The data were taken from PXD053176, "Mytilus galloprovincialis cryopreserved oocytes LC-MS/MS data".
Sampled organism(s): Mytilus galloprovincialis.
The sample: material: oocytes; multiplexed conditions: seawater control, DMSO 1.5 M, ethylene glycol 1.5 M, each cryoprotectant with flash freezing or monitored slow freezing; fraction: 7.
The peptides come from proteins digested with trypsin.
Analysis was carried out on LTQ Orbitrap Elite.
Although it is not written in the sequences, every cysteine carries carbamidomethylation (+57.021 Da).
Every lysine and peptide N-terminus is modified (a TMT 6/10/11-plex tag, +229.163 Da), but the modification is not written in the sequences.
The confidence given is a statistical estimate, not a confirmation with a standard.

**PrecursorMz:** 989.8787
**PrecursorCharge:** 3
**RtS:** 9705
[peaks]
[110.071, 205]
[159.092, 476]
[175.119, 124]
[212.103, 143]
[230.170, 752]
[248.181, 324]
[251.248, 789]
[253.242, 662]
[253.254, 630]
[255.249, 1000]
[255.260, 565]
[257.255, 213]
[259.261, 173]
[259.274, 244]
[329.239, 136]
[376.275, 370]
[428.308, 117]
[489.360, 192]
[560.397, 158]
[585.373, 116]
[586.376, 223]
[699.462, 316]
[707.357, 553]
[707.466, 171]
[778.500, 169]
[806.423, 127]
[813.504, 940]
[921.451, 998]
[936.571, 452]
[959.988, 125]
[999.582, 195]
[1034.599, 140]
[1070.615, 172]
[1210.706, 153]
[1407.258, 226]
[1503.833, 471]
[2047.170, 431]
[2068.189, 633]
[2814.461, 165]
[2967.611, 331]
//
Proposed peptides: {"TNFDVN[Deamidated]WKPDNQISAAFALK": "99%"}
Elemental formula: C128[13C]12H214N29[15N]3O38
Calculated monoisotopic mass: 2966.6110 Da
Precursor error: +1.1 ppm
Intensity explained: 40%
Bond coverage: 11 of 19
Source protein: Uncharacterized protein (MGAL_10B061816, A0A8B6HNF3)
Protein positions: 12-31
Taxon: Mytilus galloprovincialis
Precursor neutral mass: 2966.614 Da
Order not fixed by the main ion series: T1-D4, W7-K8, P9-Q12, S14-A15
Peak labels: y1 +K at 376.275, y2 +L at 489.360, y3 +A at 560.397, y4 +F at 707.466, y5 +A at 778.500, y7 +SA at 936.571, y12 at 1503.833, y14 +WK at 2047.170, b4 at 707.357, b5 +V at 806.423, b6 +N[Deamidated] at 921.451, b12^2 at 959.988, prec at 2967.611, imm W at 159.092, tag ion at 230.170